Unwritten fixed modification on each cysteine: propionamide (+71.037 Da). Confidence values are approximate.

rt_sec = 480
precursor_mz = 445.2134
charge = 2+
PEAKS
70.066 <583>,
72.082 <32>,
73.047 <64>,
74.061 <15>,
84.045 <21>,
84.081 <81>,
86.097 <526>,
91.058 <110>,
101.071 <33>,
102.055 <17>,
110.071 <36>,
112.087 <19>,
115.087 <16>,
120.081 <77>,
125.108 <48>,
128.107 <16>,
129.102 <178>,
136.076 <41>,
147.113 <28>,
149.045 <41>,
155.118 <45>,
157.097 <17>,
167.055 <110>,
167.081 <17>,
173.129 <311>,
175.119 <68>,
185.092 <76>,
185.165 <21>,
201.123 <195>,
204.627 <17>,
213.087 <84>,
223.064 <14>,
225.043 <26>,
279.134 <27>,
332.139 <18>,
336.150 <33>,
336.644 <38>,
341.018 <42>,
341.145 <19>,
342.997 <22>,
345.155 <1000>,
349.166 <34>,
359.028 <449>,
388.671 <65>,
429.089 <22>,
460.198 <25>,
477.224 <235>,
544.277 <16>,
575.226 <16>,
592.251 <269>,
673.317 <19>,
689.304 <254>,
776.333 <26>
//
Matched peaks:
70.066,P immonium
84.045,Q-NH3 immonium
86.097,L/I immonium
101.071,Q immonium
112.087,R-NH3 immonium
157.097,internal SP-CO
167.081,internal SP-H2O
173.129,a2
175.119,y1
185.092,internal SP
201.123,b2
213.087,internal PD
332.139,y2-NH3
336.150,y5-H2O²⁺
336.644,y5-NH3²⁺
341.145,internal PDQ
345.155,y5²⁺
349.166,y2
388.671,y6²⁺
460.198,y3-NH3
477.224,y3
575.226,y4-NH3
592.251,y4
689.304,y5
776.333,y6
Interpretation: LSPDQCR
How sure: 0.99
Other candidates: none in contention
Mods: only the fixed ones | Molecular formula: C35H60N12O13S | Theoretical neutral mass: 888.4124 Da | Precursor error: -0.1 ppm | Share of listed intensity explained: 71% | Cleavages seen: 6 of 6 | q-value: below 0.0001 | Protein match: Acylamino-acid-releasing enzyme (APEH, P13798) | Residues: 307-313 | Observed mass: 888.412 Da

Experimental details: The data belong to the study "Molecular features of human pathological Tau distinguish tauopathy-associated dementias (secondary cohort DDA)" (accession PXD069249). Taxonomy: Homo sapiens. The sample: material: brain tissue, Brodmann area 39; extract: sarkosyl-insoluble fraction; clinical group: Pick's disease. Proteins were proteolysed with trypsin. The measurements used Q Exactive HF as the mass spectrometer and HCD for fragmentation.